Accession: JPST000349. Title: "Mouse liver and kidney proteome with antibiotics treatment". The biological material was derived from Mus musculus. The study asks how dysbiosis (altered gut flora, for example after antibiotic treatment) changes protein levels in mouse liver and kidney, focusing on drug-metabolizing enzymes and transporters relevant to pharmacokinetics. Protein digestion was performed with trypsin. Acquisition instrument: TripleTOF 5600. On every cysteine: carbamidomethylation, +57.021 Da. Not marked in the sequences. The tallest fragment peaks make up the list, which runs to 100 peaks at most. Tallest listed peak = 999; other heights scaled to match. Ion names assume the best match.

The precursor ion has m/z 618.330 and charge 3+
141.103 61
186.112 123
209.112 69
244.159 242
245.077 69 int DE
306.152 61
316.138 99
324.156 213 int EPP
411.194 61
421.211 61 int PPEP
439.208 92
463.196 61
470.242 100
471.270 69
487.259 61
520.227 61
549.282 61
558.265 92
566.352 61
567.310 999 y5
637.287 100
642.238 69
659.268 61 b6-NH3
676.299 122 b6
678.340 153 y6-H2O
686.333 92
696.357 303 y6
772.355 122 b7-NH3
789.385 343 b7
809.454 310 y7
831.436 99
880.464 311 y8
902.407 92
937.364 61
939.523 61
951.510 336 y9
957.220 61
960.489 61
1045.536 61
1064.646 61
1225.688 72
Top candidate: NVFDEAILAALEPPEPK - 90%
Mods: none | Formula: C85H133N19O27 | Calculated monoisotopic mass: 1851.9618 Da | Share of listed intensity explained: 60% | Cleavages seen: 7 of 16 | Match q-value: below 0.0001 | Residues whose order the peaks leave open: N1-A6, P13-K17